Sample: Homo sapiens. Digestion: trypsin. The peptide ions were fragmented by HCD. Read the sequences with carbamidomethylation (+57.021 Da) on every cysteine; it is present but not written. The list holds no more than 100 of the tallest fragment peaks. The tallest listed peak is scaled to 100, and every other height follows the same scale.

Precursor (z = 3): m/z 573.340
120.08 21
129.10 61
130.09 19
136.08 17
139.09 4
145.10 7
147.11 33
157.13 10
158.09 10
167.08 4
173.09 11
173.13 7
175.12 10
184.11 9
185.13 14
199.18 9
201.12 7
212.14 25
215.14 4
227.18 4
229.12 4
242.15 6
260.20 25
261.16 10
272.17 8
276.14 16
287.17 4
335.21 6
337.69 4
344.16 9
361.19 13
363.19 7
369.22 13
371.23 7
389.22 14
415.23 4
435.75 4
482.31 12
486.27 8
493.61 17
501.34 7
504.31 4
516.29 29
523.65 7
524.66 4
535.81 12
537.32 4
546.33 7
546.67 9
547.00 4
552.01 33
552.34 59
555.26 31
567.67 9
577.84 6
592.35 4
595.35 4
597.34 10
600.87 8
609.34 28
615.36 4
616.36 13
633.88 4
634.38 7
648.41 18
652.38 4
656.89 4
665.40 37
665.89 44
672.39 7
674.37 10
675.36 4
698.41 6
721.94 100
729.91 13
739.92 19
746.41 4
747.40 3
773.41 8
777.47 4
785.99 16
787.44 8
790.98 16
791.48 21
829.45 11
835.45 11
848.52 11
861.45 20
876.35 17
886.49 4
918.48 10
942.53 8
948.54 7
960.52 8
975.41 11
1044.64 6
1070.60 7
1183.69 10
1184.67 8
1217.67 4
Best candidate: M(ox)KIERPVTVFLQLK [99%]
Formula: C79H136N20O20S
Theoretical neutral mass: 1716.9960 Da
Explained intensity: 49%
Bonds covered: 11 of 13
Neutral mass: 1716.998 Da
Order not fixed by the main ion series: P6-V7, L11-Q12
Labelled peaks: immonium F = 120.08 | y1-H2O = 129.10 | y1-NH3 = 130.09 | y1 = 147.11 | b2-CH4SO = 212.14 | y2 = 260.20 | b2 = 276.14 | b5^2+ = 337.69 | y3-NH3 = 371.23 | b3 = 389.22 | b7^2+ = 435.75 | b8^2+ = 486.27 | y4 = 501.34 | b9^2+ = 535.81 | p-CH4SO^3+ = 552.01 | p-CH4SO^3+ isotope = 552.34 | p-NH3^3+ = 567.67 | y10^2+ = 600.87 | b10^2+ = 609.34 | y5 = 648.41 | y11-NH3^2+ = 656.89 | y11^2+ = 665.40 | b5 = 674.37 | y12^2+ = 721.94 | b12^2+ = 729.91 | y13-NH3^2+ = 777.47 | y13^2+ = 785.99 | y7 = 848.52 | y9 = 1044.64 | b9 = 1070.60 | b10 = 1217.67